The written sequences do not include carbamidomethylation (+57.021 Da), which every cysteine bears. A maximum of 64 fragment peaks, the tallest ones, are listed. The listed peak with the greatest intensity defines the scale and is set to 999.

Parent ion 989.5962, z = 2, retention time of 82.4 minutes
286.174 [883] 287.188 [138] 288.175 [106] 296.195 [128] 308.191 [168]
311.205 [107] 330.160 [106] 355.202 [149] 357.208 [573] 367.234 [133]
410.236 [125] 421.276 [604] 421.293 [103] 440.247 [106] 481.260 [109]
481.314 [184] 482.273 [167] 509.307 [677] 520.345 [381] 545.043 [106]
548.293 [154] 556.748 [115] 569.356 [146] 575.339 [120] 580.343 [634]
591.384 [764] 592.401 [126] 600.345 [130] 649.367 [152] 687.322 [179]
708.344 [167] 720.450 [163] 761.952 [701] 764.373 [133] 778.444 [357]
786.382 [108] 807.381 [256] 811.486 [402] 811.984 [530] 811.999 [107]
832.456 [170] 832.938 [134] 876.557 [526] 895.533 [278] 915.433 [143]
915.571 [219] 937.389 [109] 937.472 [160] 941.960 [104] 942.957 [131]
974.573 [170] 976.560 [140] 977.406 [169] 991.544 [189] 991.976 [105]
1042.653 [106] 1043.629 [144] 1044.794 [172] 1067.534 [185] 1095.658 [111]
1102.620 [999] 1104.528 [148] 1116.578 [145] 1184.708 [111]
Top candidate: APAVAVAPTPVQPPIIVAPVA
Estimated probability: 90%
Molecular formula: C94H156N22O24; Monoisotopic mass: 1977.1663 Da; Precursor mass error: +5.8 ppm; Cleavages seen: 9 of 20; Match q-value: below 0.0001; Taxon: Homo sapiens; Stretches of unproven order: A1-A5, P8-T9, P10-V11, P13-I15, I16-V17, P19-A21
Fragment annotation: 286.174 -> y3+ | 357.208 -> y4+ | 569.356 -> y6+ | 876.557 -> y9+ | 410.236 -> b5+ | 509.307 -> b6+ | 580.343 -> b7+ | 778.444 -> b9+ | 974.573 -> b11+ | 1102.620 -> b12+ | 481.314 -> a6+ | 367.234 -> int(VAPV) | 421.276 -> int(PPII) | 520.345 -> int(PPIIV) | 591.384 -> int(PPIIVA)

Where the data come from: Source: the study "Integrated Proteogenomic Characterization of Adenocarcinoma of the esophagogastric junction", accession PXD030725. This one is from Homo sapiens. The digestion used trypsin. MS used: autoflex.